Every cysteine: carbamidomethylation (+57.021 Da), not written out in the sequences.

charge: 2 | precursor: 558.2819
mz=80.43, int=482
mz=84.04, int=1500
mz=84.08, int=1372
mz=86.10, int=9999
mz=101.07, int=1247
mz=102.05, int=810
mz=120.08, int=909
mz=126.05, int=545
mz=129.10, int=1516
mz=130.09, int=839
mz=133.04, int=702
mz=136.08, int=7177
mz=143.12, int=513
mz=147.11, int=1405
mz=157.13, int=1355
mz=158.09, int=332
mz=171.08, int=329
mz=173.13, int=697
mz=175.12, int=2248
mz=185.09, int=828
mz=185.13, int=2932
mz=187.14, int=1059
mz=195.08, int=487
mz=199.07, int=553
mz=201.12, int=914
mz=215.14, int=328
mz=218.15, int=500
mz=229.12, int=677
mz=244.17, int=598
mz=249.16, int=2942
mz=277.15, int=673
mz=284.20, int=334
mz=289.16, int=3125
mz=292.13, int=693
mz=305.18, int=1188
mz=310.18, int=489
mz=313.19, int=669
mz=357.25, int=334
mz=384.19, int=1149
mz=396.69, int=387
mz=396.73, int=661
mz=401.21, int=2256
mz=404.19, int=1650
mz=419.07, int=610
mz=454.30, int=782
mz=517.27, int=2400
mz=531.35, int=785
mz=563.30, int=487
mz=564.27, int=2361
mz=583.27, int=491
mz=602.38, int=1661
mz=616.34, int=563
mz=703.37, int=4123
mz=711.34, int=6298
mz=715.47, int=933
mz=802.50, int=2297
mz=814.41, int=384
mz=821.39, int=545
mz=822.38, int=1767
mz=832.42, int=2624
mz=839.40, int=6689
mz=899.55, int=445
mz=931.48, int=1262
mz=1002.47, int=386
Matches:
1. LYQFYPER	90%
PTMs: none; Calculated mass: 1114.5447 Da; Mass error: +4.0 ppm; Measured neutral mass: 1114.549 Da
What each peak is: immonium E-H2O 84.04, immonium L/I 86.10, immonium Q 101.07, immonium E 102.05, immonium F 120.08, immonium Y 136.08, y1-NH3 158.09, y1 175.12, a2 249.16, b2 277.15, internal YQ 292.13, y3-NH3 384.19, y3 401.21, y4 564.27, y5 711.34, y6-H2O 821.39, y6-NH3 822.38, y6 839.40, y7 1002.47

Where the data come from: The sample was prepared from Schistosoma mansoni. Dissected worm fragments were sonicated, denatured with RapiGest, reduced, alkylated and trypsin-digested; 700 ng of peptides per run were separated over a 90 min gradient on a Q Exactive HF in positive mode with Top16 DDA. Sample conditions: material: esophageal fragment of adult worm; time: adult, 45 days after mouse infection. Enzyme used for proteolysis: trypsin. Acquisition instrument: Q Exactive HF.